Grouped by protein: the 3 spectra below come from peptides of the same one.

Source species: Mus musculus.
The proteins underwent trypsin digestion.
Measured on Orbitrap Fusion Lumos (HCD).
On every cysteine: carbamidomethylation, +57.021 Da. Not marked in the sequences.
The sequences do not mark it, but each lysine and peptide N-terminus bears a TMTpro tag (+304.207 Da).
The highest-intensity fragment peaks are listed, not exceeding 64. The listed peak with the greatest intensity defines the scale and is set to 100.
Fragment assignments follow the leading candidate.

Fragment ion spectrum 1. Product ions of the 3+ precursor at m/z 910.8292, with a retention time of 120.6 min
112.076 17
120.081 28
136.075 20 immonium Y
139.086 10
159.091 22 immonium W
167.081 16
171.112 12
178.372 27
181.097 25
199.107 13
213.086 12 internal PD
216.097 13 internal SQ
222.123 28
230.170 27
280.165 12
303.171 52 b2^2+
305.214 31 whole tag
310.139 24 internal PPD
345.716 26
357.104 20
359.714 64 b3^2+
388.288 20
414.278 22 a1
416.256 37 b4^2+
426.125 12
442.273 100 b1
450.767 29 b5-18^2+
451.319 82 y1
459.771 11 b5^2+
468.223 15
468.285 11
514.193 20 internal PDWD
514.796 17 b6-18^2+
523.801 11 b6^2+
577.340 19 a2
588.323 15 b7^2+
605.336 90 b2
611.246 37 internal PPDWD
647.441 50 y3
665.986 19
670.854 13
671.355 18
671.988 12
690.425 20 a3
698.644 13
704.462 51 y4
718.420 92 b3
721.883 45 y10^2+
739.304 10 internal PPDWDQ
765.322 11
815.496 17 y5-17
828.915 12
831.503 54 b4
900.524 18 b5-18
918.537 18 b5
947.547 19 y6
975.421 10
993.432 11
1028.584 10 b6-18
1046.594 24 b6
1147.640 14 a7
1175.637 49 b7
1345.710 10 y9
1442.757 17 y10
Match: HYLLSQEIPPDWDQGPVK
Estimated confidence: 0.99

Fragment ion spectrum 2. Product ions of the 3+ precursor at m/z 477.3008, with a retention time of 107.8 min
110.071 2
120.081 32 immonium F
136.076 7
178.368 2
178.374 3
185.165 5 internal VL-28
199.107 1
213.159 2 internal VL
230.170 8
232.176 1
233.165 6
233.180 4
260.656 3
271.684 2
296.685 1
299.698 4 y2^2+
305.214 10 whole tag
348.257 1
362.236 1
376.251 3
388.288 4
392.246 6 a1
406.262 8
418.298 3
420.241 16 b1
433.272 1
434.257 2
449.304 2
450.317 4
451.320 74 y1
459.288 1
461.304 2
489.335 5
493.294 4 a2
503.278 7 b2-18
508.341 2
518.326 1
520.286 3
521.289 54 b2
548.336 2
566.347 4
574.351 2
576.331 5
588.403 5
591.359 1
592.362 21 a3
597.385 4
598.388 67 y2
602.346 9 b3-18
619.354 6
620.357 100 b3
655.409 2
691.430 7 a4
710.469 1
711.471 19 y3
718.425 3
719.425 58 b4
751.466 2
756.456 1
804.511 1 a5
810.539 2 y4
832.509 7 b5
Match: DTVVLFK
Estimated confidence: 0.99

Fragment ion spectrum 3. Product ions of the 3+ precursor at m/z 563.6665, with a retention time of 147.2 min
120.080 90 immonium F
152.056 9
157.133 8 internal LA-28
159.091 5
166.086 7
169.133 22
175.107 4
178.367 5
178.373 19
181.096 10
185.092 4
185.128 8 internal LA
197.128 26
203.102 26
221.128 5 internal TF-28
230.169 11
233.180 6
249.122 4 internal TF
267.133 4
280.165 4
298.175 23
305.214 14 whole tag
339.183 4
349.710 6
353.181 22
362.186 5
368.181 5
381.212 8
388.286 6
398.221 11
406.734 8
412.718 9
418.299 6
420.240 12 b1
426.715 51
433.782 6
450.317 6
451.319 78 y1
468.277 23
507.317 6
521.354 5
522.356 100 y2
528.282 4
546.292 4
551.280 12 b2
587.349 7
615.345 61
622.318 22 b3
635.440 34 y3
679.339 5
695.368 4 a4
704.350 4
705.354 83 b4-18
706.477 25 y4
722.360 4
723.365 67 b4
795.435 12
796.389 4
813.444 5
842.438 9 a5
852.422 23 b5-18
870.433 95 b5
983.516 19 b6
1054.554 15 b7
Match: DMATFLALAK
Estimated confidence: 0.99

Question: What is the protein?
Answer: Protein disulfide-isomerase A2 (Pdia2, D3Z6P0).

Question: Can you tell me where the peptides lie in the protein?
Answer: DMATFLALAK (189-198), DTVVLFK (222-228), HYLLSQEIPPDWDQGPVK (377-394).

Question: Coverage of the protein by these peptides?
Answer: The coverage comes to 35 of 527 residues, or 7%.